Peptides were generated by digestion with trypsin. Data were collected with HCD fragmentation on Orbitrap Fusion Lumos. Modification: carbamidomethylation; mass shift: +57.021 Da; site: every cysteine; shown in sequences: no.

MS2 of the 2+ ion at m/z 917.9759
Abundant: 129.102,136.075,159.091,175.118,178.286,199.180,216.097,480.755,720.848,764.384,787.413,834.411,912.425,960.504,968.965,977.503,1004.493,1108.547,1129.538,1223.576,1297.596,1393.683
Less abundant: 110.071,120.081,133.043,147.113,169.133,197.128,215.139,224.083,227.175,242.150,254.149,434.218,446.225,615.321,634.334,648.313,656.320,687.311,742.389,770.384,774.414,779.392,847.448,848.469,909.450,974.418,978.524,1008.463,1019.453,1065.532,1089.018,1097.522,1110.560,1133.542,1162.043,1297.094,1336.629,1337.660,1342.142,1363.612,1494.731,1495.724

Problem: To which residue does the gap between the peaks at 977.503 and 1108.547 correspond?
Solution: They sit 131.044 apart, and that matches methionine (M) (residue mass 131.040).

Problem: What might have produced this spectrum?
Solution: ILNTGLDMETLSICVR 99%

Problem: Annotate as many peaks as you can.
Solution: {"175.118": "y1", "434.218": "y3", "634.334": "y5", "848.469": "y7", "977.503": "y8", "1108.547": "y9", "1223.576": "y10", "1393.683": "y12", "1494.731": "y13", "227.175": "b2", "199.180": "a2", "909.450": "precursor-NH3++", "133.043": "Imm-C(cam)", "1495.724": "y13 isotope"}